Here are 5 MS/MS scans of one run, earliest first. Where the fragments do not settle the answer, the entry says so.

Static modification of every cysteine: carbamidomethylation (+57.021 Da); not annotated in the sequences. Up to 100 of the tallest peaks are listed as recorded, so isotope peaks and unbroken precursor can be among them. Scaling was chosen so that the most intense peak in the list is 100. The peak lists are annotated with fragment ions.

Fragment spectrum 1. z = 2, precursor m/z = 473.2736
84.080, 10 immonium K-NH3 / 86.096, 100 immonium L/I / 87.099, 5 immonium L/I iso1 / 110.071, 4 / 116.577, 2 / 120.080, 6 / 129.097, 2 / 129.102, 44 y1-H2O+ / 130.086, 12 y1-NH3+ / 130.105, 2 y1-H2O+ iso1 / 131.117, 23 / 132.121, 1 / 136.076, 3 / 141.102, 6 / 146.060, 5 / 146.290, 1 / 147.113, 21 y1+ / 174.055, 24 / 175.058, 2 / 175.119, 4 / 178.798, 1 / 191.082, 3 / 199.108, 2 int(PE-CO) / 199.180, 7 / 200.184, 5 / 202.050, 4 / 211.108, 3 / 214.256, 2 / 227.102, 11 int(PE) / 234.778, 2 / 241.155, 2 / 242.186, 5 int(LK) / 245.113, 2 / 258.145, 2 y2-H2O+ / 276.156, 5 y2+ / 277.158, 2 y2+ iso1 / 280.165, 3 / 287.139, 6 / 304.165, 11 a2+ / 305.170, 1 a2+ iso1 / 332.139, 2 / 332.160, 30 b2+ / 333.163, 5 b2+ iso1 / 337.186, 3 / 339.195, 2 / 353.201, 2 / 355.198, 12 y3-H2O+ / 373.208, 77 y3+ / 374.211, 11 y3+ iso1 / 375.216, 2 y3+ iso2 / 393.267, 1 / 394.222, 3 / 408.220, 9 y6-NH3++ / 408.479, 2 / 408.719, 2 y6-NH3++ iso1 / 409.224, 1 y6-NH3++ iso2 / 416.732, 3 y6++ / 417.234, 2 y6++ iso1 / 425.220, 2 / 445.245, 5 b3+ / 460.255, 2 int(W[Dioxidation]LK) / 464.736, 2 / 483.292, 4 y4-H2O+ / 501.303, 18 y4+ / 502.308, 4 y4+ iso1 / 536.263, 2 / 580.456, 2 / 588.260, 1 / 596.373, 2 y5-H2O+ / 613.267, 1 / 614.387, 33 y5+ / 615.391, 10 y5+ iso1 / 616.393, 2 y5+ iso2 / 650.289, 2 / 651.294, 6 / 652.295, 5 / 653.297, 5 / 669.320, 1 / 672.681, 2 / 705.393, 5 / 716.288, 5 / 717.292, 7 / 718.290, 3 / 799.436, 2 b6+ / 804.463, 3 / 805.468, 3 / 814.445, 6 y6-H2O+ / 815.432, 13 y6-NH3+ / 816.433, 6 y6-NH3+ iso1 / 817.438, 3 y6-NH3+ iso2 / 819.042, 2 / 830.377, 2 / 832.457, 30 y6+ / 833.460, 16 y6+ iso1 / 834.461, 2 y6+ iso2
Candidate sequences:
  IW[Dioxidation]LKPEK (0.90)
Molecular formula: C45H72N10O12 | Bond coverage: 6 of 6 | Precursor neutral mass: 944.533 Da

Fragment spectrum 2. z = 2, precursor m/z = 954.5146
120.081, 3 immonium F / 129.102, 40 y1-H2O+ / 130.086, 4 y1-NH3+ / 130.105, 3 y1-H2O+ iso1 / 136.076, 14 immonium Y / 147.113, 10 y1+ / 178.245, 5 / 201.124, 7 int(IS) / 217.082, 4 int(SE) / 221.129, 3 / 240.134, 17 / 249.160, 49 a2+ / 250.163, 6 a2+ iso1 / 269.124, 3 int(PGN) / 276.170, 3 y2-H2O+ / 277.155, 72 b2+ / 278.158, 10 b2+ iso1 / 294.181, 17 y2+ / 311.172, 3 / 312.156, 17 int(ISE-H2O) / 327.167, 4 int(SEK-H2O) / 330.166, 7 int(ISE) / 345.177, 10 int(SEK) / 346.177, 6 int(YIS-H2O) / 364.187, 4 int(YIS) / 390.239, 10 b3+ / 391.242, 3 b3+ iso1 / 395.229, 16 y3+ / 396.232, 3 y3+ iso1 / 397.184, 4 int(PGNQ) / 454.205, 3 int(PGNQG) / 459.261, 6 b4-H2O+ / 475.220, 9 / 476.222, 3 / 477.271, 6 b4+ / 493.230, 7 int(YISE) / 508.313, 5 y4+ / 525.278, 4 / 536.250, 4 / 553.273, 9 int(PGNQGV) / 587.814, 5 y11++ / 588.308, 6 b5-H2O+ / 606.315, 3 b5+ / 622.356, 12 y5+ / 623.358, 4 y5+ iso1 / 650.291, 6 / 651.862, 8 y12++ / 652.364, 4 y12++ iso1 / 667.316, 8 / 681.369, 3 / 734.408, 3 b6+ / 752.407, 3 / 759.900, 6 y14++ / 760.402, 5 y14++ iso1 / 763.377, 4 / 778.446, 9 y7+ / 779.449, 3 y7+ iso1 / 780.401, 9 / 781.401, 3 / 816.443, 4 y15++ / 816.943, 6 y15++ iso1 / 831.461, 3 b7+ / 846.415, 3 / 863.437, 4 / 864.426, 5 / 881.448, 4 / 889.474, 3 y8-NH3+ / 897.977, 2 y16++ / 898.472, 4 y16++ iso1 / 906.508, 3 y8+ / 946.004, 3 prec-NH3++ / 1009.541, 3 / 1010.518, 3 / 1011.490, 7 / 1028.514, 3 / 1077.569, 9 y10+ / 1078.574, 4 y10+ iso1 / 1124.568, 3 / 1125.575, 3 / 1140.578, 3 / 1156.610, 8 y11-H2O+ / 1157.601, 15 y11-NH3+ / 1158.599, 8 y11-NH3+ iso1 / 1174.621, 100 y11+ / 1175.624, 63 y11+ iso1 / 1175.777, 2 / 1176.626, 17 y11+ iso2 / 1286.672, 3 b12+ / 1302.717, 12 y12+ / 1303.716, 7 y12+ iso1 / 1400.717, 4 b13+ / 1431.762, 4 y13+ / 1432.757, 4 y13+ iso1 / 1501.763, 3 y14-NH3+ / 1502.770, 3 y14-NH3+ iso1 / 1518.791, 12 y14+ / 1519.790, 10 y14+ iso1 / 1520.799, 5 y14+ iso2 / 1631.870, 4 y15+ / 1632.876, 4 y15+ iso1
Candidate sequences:
  IYISEKPGNQGVNLTFK (0.99)
Molecular formula: C87H138N22O26 | Bond coverage: 14 of 16 | Precursor neutral mass: 1907.015 Da

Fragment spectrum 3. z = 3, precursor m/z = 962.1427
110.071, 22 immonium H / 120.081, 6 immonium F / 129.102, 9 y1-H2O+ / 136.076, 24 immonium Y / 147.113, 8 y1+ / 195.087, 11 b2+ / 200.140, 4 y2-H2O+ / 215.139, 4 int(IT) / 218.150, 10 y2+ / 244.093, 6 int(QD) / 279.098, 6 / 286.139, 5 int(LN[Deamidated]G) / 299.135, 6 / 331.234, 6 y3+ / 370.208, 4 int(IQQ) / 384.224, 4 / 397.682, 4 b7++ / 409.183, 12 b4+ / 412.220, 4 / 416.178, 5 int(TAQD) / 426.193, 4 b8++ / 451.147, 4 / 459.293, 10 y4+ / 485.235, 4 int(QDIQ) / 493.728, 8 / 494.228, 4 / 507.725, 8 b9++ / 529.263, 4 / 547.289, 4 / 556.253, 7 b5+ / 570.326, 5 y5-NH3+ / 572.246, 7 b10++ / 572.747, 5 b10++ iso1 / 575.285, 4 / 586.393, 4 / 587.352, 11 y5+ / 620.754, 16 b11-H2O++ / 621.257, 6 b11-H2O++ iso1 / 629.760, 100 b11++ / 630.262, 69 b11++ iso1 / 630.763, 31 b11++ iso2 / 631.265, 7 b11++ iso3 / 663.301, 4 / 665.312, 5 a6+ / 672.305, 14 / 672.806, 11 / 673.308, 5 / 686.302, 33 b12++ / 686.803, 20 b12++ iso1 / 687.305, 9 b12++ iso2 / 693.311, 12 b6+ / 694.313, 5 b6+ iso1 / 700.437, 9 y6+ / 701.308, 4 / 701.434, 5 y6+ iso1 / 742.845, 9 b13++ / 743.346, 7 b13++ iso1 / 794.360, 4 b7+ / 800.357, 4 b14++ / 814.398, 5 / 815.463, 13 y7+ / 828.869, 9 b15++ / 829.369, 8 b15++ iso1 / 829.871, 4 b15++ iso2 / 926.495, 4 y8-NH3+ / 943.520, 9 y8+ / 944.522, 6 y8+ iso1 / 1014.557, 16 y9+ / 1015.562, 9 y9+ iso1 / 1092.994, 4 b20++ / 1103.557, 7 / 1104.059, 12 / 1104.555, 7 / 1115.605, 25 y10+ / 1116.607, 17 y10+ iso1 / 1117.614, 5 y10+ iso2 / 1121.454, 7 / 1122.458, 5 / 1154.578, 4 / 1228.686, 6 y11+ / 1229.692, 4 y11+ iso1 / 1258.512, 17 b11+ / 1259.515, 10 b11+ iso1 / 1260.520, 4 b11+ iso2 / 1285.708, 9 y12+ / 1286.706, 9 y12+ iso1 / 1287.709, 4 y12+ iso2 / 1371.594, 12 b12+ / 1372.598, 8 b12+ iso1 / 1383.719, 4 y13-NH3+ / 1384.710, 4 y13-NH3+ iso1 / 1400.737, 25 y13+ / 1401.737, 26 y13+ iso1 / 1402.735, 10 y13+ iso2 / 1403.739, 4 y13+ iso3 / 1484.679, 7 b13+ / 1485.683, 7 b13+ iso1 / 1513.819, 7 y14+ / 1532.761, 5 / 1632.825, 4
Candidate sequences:
  HGVDFHTGYEDLLN[Deamidated]GITAQDIQQIAK (0.99)
Molecular formula: C127H194N34O43 | Bond coverage: 23 of 25 | Precursor neutral mass: 2883.406 Da

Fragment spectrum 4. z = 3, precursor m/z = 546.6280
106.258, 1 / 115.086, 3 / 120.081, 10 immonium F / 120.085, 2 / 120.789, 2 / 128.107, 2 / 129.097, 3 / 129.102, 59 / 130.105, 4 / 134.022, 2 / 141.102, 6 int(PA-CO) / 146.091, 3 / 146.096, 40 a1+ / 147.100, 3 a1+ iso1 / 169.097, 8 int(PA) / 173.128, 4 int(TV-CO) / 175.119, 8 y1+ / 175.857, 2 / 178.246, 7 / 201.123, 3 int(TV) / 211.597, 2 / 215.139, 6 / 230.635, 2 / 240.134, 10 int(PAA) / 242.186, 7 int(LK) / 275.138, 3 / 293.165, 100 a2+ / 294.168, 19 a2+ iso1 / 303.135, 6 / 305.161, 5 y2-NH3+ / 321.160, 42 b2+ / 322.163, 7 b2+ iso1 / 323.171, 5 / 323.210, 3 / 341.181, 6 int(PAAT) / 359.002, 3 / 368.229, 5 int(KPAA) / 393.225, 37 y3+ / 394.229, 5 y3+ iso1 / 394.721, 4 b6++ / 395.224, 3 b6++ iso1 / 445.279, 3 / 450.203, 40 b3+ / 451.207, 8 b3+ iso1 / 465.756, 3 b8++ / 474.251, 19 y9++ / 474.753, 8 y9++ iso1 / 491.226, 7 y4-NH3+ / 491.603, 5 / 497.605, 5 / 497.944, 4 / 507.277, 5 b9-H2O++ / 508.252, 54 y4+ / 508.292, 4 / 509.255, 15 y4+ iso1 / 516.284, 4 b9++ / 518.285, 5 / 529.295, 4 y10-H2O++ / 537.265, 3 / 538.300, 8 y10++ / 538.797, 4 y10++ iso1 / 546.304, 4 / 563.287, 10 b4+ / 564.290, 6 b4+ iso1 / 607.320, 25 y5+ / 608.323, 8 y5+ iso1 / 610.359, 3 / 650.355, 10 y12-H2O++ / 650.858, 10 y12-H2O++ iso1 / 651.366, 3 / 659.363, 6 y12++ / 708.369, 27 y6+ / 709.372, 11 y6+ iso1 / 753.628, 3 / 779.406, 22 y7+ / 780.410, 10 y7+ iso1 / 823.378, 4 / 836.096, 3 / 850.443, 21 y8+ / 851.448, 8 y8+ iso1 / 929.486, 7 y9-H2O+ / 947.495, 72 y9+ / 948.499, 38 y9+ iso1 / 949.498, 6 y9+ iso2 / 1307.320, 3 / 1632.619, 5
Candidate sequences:
  [Delta:H(2)C(2)]-FFELKPAATVDAFR (0.90)
Bond coverage: 11 of 13 | Precursor neutral mass: 1636.862 Da

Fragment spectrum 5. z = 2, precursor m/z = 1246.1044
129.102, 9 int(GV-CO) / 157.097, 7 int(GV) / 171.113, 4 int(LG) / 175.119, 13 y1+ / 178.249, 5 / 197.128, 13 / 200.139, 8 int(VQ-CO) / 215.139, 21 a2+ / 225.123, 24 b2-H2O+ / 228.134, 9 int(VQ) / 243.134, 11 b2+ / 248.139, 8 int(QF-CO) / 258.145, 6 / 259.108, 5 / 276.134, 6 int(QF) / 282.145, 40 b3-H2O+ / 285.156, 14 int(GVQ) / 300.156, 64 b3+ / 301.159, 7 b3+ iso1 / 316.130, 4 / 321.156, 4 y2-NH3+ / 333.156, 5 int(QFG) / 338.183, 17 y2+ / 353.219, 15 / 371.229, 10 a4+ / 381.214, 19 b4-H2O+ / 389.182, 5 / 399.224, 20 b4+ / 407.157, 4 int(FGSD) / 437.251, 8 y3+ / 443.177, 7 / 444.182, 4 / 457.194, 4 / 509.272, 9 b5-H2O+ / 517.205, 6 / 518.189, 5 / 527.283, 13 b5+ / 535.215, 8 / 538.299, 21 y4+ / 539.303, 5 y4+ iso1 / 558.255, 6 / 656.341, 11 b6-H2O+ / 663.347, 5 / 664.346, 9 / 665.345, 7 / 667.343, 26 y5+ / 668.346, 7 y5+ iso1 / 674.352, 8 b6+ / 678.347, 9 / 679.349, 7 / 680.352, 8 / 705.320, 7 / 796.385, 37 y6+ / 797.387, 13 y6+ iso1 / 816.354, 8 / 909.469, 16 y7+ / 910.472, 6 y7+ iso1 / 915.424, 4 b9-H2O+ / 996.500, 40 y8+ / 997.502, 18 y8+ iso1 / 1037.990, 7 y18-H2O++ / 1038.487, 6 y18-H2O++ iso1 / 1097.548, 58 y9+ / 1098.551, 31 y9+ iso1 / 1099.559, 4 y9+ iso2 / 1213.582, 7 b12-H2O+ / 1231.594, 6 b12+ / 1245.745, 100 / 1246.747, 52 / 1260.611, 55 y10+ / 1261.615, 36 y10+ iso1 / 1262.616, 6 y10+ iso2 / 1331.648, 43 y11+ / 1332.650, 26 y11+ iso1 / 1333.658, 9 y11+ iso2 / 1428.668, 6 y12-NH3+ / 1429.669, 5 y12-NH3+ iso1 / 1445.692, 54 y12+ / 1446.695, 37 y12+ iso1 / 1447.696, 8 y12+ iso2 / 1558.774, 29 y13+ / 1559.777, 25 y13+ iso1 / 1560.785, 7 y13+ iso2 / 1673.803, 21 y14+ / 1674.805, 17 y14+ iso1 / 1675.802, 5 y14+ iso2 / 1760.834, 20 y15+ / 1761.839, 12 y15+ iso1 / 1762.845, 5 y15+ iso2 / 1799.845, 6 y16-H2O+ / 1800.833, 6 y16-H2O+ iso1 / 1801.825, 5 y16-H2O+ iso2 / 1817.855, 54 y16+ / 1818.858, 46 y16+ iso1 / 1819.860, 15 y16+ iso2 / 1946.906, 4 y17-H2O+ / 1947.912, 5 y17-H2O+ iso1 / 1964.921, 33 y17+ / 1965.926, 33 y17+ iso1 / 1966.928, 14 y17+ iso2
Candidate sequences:
  [Acetyl]-SLGVQFGSDLNAYTSIEETVYR (0.65)
  something unlisted (0.35)
Precursor neutral mass: 2490.194 Da

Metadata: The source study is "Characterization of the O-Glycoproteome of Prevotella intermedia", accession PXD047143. The sample was obtained from Prevotella intermedia ATCC 25611 = DSM 20706. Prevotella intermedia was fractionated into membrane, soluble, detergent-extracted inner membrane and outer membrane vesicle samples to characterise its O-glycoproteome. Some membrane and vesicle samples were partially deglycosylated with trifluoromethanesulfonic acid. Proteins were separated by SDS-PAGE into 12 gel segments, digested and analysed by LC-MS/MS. Recorded for this sample: strain: ATCC 25611. The proteins underwent trypsin digestion. MS used: Orbitrap Fusion Lumos.